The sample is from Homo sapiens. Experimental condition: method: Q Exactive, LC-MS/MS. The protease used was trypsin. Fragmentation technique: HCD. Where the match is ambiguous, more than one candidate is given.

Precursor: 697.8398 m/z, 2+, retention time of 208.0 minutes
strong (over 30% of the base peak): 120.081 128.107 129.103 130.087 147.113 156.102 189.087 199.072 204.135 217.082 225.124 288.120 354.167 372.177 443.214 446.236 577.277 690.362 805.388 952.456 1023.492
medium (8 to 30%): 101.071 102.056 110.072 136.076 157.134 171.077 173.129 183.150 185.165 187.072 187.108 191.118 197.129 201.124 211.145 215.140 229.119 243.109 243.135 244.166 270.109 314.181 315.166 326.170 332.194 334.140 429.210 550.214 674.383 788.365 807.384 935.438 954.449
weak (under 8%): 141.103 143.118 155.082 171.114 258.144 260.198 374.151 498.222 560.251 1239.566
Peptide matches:
1. (+42.01)-ISEAFDLMNQGK | 0.99
PTMs: acetylation on the N-terminus
Calculated mass: 1393.6548 Da
Intensity explained: 84%
Observed mass: 1393.665 Da
Peaks accounted for:
* 101.071 = imm(Q)
* 102.056 = imm(E)
* 120.081 = imm(F)
* 128.107 = a_1
* 129.103 = y_1-H2O
* 130.087 = y_1-NH3
* 147.113 = y_1
* 156.102 = b_1
* 187.108 = y_2-NH3
* 189.087 = internal-SE-CO
* 199.072 = internal-SE-H2O
* 201.124 = internal-DL-CO
* 204.135 = y_2
* 215.140 = a_2
* 217.082 = internal-SE
* 225.124 = b_2-H2O
* 229.119 = internal-DL
* 243.109 = internal-NQ
* 243.135 = b_2
* 270.109 = internal-SEA-H2O
* 288.120 = internal-SEA
* 314.181 = y_3-H2O
* 315.166 = y_3-NH3
* 332.194 = y_3
* 334.140 = internal-AFD
* 354.167 = b_3-H2O
* 372.177 = b_3
* 374.151 = internal-MNQ
* 429.210 = y_4-NH3
* 443.214 = b_4
* 446.236 = y_4
* 560.251 = y_5-NH3
* 577.277 = y_5
* 690.362 = y_6
* 788.365 = y_7-NH3
* 805.388 = y_7
* 935.438 = y_8-NH3
* 952.456 = y_8
* 1023.492 = y_9
* 1239.566 = y_11